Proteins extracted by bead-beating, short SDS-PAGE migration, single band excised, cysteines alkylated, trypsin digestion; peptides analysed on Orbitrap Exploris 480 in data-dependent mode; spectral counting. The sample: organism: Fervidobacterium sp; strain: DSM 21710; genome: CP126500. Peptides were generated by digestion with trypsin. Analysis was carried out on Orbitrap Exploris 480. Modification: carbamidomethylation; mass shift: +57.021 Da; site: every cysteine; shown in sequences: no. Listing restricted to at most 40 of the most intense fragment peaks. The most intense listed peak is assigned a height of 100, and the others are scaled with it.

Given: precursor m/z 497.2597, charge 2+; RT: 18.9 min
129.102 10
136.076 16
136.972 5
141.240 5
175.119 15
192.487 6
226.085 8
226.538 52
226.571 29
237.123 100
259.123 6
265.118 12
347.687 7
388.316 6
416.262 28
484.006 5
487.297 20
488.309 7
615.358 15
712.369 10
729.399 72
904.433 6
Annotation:
y1 +R: 175.119
y4 +GIA: 416.262
y5 +A: 487.297
y6 +Q: 615.358
y7 +N: 729.399
b2 +TY: 265.118
y7-NH3: 712.369
a2: 237.123
immonium Y: 136.076
Proposed peptide: TYNQAGIAR
Match confidence: 99%
Modifications: none
Chemical formula: C42H68N14O14
Calculated mass: 992.5039 Da
Matched intensity: 65%